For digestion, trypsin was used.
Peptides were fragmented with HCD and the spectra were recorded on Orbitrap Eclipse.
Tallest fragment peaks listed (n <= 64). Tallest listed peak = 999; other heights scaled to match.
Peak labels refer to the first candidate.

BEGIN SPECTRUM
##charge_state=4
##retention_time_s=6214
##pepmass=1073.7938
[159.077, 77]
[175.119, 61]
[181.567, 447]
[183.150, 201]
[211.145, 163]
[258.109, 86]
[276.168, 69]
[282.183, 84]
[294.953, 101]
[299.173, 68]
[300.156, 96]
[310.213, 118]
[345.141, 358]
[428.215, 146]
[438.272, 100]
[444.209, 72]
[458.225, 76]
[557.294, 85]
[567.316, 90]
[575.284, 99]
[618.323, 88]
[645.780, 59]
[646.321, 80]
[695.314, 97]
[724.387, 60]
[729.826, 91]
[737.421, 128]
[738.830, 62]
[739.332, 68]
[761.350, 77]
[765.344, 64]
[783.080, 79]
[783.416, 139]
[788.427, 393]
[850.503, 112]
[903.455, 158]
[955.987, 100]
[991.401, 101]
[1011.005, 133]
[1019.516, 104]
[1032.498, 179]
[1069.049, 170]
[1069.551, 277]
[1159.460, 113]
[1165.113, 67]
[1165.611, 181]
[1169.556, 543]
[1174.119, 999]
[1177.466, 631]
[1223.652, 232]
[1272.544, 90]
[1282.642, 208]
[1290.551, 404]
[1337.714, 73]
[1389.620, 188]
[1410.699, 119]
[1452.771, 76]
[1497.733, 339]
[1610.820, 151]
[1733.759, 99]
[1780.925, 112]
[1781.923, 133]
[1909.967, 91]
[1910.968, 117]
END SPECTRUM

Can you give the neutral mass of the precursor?
The value is 4291.146 Da, the product of (m/z − 1.00728) and 4.

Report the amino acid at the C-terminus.
Arginine, written R.

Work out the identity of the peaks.
1174.119 = y20++; 1177.466 = b11; 1169.556 = y10; 1290.551 = b12; 788.427 = y7; 345.141 = int. SAAD; 1497.733 = y13; 1069.551 = y18++ isotope; 1223.652 = y21++; 1282.642 = y11; 183.150 = int. PI-CO; 1389.620 = b13; 1165.611 = y20-NH3++; 1032.498 = y9; 1069.049 = y18++; 211.145 = int. PI; 903.455 = y8; 1610.820 = y14; 428.215 = b4; 783.416 = y20+++ isotope; 1011.005 = y17-NH3++; 1781.923 = y15 isotope; 737.421 = int. PIVQEK[+42.0106]; 1410.699 = y12; 310.213 = int. IVP; 1910.968 = y16 isotope; 1159.460 = b11-H2O; 1780.925 = y15; 1019.516 = y17++; 991.401 = b9; 438.272 = int. PIVQ; 575.284 = b5; 1733.759 = b17; 300.156 = int. EK[+42.0106]; 1909.967 = y16; 1272.544 = b12-H2O; 567.316 = int. PIVQE; 618.323 = y5; 258.109 = int. QE; 646.321 = b6; 783.080 = y20+++; 761.350 = b7; 159.077 = int. SA; 1337.714 = y23++; 444.209 = int. NEVT; 276.168 = y2; 299.173 = b3; 1165.113 = y20-H2O++; 175.119 = y1

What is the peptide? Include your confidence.
LGQEFADDDGELVSAADIVPIVQEK[+42.0106]LSQIHEDGLNEVTR
Estimated confidence: very strong, 99%
Alternative assignments: -

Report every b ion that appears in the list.
b3, b4, b5, b6, b7, b9, b11, b12, b13 and b17.